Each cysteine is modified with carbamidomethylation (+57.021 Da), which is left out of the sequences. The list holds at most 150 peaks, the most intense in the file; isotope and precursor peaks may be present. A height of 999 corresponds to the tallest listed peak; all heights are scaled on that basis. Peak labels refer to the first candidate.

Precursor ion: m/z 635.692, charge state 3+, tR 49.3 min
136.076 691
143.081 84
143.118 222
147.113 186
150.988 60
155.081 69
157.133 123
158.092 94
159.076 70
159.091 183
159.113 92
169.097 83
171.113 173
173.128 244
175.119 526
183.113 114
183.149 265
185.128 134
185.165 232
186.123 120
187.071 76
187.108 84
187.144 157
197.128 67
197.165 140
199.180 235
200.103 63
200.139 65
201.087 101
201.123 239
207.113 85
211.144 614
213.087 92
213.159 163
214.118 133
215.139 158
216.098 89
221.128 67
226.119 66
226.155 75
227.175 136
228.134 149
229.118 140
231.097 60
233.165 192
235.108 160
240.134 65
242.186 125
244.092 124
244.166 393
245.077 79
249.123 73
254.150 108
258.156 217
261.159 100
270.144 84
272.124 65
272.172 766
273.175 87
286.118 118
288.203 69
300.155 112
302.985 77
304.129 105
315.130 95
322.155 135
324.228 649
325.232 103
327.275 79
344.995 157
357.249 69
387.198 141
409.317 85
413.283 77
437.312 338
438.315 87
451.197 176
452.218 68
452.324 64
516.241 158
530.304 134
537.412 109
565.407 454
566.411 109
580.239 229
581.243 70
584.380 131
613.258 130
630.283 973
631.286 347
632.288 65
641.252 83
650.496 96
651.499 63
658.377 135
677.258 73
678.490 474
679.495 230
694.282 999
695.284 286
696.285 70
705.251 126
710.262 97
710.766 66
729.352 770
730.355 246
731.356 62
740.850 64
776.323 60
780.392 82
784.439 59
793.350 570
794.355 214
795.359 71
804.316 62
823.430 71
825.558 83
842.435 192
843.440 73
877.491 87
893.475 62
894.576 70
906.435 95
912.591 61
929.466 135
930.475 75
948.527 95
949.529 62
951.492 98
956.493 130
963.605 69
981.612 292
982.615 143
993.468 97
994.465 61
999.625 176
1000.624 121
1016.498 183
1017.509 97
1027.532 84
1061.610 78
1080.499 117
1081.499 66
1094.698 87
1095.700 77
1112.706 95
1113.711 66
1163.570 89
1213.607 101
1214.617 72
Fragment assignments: 175.119 (y1+ +R), 322.155 (y2+ +M(+15.99)), 451.197 (y3+ +E), 580.239 (y4+ +E), 694.282 (y5+ +N), 793.350 (y6+ +V), 906.435 (y7+ +L), 993.468 (y8+ +S), 1080.499 (y9+ +S), 242.186 (b2+ +KI), 452.324 (b4+ +PL), 565.407 (b5+ +I), 678.490 (b6+ +I), 825.558 (b7+ +F), 413.283 (b7++), 912.591 (b8+ +S), 999.625 (b9+ +S), 1112.706 (b10+ +L), 158.092 (y1-NH3+), 258.156 (y2-CH4SO+), 387.198 (y3-CH4SO+), 516.241 (y4-CH4SO+), 630.283 (y5-CH4SO+), 677.258 (y5-NH3+), 729.352 (y6-CH4SO+), 776.323 (y6-NH3+), 842.435 (y7-CH4SO+), 929.466 (y8-CH4SO+), 1016.498 (y9-CH4SO+), 1163.570 (y10-CH4SO+), 823.430 (y14-H2O++), 894.576 (b8-H2O+), 981.612 (b9-H2O+), 1094.698 (b10-H2O+), 537.412 (a5+), 650.496 (a6+), 324.228 (internal-IPL), 437.312 (internal-IPLI), 584.380 (internal-PLIIF), 325.232 (internal-IPL isotope), 438.315 (internal-IPLI isotope), 566.411 (b5+ isotope), 581.243 (y4+ isotope), 631.286 (y5-CH4SO+ isotope), 632.288 (y5-CH4SO+ 2nd isotope), 651.499 (a6+ isotope), 679.495 (b6+ isotope), 695.284 (y5+ isotope), 696.285 (y5+ 2nd isotope), 730.355 (y6-CH4SO+ isotope), 731.356 (y6-CH4SO+ 2nd isotope), 794.355 (y6+ isotope), 795.359 (y6+ 2nd isotope), 843.440 (y7-CH4SO+ isotope), 930.475 (y8-CH4SO+ isotope), 982.615 (b9-H2O+ isotope), 994.465 (y8+ isotope), 1000.624 (b9+ isotope), 1017.509 (y9-CH4SO+ isotope), 1081.499 (y9+ isotope), 1095.700 (b10-H2O+ isotope), 1113.711 (b10+ isotope)
Best hit: KIPLIIFSSLVNEEM(+15.99)R (confidence 0.99)
Modifications: oxidation on M15 | Elemental formula: C86H145N21O25S | Calculated mass: 1904.0441 Da | Explained intensity: 51% | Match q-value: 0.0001 | Observed mass: 1904.054 Da

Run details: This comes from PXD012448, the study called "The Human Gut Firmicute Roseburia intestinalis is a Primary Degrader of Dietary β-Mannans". Organism: Roseburia intestinalis L1-82. Digested with trypsin. Fragmentation was carried out by HCD, with Q Exactive as the instrument.